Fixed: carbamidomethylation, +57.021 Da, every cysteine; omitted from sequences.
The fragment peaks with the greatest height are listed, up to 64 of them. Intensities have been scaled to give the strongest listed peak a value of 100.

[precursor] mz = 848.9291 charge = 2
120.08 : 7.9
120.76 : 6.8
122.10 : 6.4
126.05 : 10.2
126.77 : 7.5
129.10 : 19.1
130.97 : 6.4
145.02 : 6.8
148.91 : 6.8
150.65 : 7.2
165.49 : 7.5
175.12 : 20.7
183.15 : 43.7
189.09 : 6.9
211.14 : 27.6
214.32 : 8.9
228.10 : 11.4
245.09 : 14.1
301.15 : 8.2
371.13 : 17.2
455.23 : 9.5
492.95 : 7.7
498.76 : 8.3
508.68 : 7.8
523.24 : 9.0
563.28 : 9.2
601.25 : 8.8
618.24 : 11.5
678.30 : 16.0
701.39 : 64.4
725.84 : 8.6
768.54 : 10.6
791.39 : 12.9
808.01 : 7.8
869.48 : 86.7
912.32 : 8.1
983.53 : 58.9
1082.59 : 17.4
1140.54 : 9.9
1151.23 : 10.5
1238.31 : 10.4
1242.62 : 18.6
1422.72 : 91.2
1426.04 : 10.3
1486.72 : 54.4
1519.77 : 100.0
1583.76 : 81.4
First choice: LPPM[Oxidation]CVNPAPGGTITR
Conf.: almost certain
Chemical formula: C72H121N21O22S2
Theoretical neutral mass: 1695.8436 Da
Precursor error: -0.0 ppm
Share of listed intensity explained: 71%
Cleavages seen: 8 of 15
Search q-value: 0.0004
Order taken from the database: P3-M4, P8-A9, P10-T15
Peak identities: y15-64 at 1519.77, y14-64 at 1422.72, y9 at 869.48, y15 at 1583.76, y7 at 701.39, y10 at 983.53, y14 at 1486.72, a2 at 183.15, b2 at 211.14, y1 at 175.12, y12 at 1242.62, y11 at 1082.59, int. PM[Oxidation] at 245.09, int. PM[Oxidation]CVN at 618.24, b4 at 455.23, int. PPM[Oxidation]CV at 601.25

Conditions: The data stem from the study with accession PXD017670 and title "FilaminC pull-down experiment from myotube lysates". Organisms in this study: Homo sapiens and Mus musculus. Recorded for this sample: strain: C2 myotubes; material: myotube lysate pull-down eluate (gel band). The proteins had been digested by trypsin. Mass spectrometer: Q Exactive. Charge deconvolution was applied to those fragments whose charge was readable.